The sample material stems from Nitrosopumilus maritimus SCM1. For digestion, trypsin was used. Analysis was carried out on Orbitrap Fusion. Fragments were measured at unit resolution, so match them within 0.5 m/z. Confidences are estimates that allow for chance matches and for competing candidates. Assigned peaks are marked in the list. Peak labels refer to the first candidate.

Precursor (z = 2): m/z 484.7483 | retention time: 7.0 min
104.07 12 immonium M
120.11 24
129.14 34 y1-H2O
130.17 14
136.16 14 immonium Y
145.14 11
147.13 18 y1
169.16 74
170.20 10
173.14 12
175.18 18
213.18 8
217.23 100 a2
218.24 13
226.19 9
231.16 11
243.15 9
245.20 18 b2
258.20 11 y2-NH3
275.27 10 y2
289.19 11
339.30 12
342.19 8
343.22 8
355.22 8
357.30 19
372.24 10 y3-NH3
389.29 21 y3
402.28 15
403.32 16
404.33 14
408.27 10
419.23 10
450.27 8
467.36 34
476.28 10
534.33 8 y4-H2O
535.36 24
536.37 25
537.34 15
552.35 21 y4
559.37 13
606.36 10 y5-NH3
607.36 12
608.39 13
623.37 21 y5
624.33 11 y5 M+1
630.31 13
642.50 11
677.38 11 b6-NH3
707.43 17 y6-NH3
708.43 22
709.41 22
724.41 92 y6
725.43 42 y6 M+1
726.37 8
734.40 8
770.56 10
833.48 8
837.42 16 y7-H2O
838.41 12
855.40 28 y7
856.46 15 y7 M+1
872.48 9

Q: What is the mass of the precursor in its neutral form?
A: 967.482 Da; that is (m/z − 1.00728) times 2.

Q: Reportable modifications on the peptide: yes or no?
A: No modifications to list.

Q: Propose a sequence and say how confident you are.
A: IMTAYNQK
Chance of being right: 99%

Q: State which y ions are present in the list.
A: y1, y2, y3, y4, y5, y6 and y7.